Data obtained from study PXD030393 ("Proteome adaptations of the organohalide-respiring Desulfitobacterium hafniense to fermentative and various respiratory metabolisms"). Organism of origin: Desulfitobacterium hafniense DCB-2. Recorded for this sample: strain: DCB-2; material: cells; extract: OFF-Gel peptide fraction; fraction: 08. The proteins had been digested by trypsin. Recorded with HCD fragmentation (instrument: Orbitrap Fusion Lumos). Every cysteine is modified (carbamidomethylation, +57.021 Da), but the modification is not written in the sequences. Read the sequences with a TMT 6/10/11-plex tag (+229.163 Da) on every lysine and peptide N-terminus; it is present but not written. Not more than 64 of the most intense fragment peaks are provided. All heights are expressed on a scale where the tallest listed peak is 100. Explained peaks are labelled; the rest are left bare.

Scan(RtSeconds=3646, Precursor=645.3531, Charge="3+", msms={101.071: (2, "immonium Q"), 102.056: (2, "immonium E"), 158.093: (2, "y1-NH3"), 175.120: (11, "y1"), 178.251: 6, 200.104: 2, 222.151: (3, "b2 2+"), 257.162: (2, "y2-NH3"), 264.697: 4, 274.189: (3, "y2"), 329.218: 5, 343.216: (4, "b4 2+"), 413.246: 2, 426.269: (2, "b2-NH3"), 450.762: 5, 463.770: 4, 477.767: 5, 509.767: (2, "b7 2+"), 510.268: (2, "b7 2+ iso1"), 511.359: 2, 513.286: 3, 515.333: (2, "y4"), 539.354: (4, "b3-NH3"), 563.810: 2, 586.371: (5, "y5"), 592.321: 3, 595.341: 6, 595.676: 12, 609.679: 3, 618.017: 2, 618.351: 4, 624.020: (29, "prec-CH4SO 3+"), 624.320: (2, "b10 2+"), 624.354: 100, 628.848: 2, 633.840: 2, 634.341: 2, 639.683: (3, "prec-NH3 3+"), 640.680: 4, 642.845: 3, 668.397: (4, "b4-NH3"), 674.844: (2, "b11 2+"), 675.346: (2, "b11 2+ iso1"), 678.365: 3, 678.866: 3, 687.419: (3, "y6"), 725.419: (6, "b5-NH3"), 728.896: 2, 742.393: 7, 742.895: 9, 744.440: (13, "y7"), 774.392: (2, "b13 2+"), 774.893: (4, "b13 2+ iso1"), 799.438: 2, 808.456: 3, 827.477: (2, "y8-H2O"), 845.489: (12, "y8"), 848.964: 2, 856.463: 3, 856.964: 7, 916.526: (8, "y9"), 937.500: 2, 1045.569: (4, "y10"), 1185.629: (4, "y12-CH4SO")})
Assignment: GRIEGM(ox)EATGTAQIVR 99%
Calculated monoisotopic mass: 1933.0254 Da
Precursor mass error: +6.2 ppm
Protein: Elongation factor G (fusA, B8G1W3)
Protein positions: 627-642
Order not shown by the fragments: G1-R2, I3-E4, G5-M6